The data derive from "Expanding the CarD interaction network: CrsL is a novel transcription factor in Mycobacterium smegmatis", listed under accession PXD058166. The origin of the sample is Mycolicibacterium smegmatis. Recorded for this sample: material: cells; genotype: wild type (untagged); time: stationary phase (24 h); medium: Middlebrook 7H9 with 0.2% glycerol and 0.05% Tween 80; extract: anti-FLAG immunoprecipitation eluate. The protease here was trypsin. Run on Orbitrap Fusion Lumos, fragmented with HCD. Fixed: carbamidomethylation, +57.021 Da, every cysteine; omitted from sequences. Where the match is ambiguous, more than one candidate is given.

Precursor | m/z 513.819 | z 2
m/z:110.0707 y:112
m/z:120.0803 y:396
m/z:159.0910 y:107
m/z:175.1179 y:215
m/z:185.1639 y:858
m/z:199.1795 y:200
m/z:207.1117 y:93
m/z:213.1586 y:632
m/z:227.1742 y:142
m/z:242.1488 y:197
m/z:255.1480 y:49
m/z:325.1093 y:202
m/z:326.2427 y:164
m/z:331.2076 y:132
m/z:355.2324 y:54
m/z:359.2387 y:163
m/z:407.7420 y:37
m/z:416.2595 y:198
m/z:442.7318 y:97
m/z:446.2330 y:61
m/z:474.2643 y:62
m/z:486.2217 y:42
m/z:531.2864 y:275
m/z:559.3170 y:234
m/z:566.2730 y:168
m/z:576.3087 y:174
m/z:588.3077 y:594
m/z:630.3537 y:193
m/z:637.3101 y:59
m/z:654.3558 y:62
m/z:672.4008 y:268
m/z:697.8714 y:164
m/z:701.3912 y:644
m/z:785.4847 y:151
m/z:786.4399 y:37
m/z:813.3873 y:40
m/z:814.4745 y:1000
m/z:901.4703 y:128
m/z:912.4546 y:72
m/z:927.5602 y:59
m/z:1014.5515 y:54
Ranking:
1. VLLINDAIR: 99%
Elemental formula: C46H83N13O13
Share of listed intensity explained: 56%
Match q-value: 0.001
Neutral mass: 1025.623 Da
Order not fixed by the main ion series: A7-I8
Peaks accounted for: y1 175.1179 | a2 185.1639 | int LL-CO 199.1795 | b2 213.1586 | int LL 227.1742 | b3 326.2427 | y3 359.2387 | y7++ 407.7420 | y4 474.2643 | y5 588.3077 | y6 701.3912 | y7 814.4745 | y8 927.5602
Probably co-isolated: FSGVHLDGVVDLQR, charge 3, m/z 514.61; its peaks: y3 416.2595 | y4 531.2864 | y5 630.3537 | y7 786.4399 | b8 813.3873 | y8 901.4703 | b9 912.4546 | y9 1014.5515